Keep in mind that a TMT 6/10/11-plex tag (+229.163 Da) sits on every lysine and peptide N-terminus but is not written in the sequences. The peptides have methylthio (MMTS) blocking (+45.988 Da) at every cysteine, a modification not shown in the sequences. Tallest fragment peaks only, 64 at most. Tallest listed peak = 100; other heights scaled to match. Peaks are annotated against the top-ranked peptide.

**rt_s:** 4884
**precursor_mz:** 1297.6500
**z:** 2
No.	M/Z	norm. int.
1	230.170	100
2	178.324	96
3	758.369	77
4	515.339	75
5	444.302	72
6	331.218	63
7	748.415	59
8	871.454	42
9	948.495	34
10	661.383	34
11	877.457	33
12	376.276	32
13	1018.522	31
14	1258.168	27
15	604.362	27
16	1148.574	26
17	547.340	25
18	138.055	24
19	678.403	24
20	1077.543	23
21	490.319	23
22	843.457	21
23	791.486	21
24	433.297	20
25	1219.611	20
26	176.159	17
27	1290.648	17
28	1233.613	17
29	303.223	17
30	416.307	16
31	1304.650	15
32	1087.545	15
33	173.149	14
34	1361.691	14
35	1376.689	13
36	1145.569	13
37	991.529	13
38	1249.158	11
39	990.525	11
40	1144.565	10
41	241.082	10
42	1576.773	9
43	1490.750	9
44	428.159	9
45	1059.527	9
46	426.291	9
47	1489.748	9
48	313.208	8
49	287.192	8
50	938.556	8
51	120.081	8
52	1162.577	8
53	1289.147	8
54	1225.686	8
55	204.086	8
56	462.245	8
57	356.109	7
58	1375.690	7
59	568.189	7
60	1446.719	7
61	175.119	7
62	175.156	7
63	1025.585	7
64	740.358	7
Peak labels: y1 +K at 376.276, y2 +G at 433.297, y3 +G at 490.319, y4 +G at 547.340, y5 +G at 604.362, y6 +G at 661.383, y7 +S at 748.415, y8 +E at 877.457, y9 +A at 948.495, y10 +E at 1077.543, y11 +A at 1148.574, y12 +A at 1219.611, y13 +A at 1290.648, y14 +A at 1361.691, y16 +GA at 1489.748, y17 +S at 1576.773, b1 +T at 331.218, b2 +L at 444.302, b3 +A at 515.339, b4 +Y(ph) at 758.369, b5 +L at 871.454, b6 +F at 1018.522, b8 +SG at 1162.577, b9 +A at 1233.613, b10 +A at 1304.650, b11 +A at 1375.690, b12 +A at 1446.719, y10-H2O at 1059.527, b2-H2O at 426.291, b4-H2O at 740.358, b7-H2O at 1087.545, b8-H2O at 1144.565, a1 at 303.223, a2 at 416.307, a5 at 843.457, a6 at 990.525, p-NH3++ at 1289.147, int(LAY(ph)) at 428.159, imm(F) at 120.081, cleaved tag at 230.170, a6 13C at 991.529, b8-H2O 13C at 1145.569, y16 13C at 1490.750
Peptide: TLAY(ph)LFSGAAAAAEAESGGGGGK
Confidence: 99%
Other possibilities: none found
Molecular formula: C105[13C]8H179N26[15N]2O39P | Monoisotopic mass: 2593.2831 Da | Backbone bonds with an ion: 22 of 22 | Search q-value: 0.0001 | Protein match: Myosin-1 (Myh1, Q5SX40) | Location: 619-641 | Stretches of unproven order: none

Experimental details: Source species: Mus musculus. The study asks how the natural compound Corylin delays aging in mice, using proteome, phosphoproteome and lysine acetylome profiling of quadriceps, kidney and liver from male and female mice. Young, aged, and aged Corylin-treated mice are compared, with samples multiplexed by TMT 10-plex labeling alongside a pooled reference channel. These runs are the phosphoproteome part. Sample conditions: strain: C57BL/6J; material: quadriceps muscle; extract: TiO2 phosphopeptide enrichment (acetyl-lysine flow-through); sex: male; mixed groups: young, aged, aged + Corylin, pooled reference. The enzyme used for digestion was trypsin. The mass spectrometer used for acquisition was Orbitrap Fusion Lumos.